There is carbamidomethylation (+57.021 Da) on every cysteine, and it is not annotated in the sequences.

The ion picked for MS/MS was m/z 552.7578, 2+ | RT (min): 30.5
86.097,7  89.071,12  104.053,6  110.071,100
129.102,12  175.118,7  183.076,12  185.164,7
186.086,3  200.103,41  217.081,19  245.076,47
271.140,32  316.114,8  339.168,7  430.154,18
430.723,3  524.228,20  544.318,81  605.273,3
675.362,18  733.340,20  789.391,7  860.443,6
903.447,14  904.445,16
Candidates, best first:
1. DEANMPGSRK (probable, 90%)
Modified residues: none; Molecular formula: C43H73N15O17S; Theoretical neutral mass: 1103.5030 Da; Precursor error: -1.7 ppm; Intensity explained: 43%; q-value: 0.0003; Source protein: Glutamate synthase (NADPH) beta subunit (gltD, Q88CV5); Location: 323-332; Neutral mass: 1103.501 Da; Stretches of unproven order: D1-E2, P6-K10
Annotated peaks: y5 = 544.318, b2 = 245.076, a2 = 217.081, y6 = 675.362, b4 = 430.154, y1-H2O = 129.102, b3 = 316.114, y7 = 789.391, imm. M = 104.053, y8 = 860.443, y8²⁺ = 430.723, internal AN = 186.086

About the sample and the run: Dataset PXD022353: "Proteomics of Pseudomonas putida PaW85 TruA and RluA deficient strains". The sample was prepared from Pseudomonas putida KT2440. Sample details: strain: PaW85 (KT2440 isogenic); material: whole cells; genotype: truA deletion; medium: M9 glucose + casamino acids; time: mid-log phase. Protease used: trypsin. Mass spectrometer: LTQ Orbitrap XL.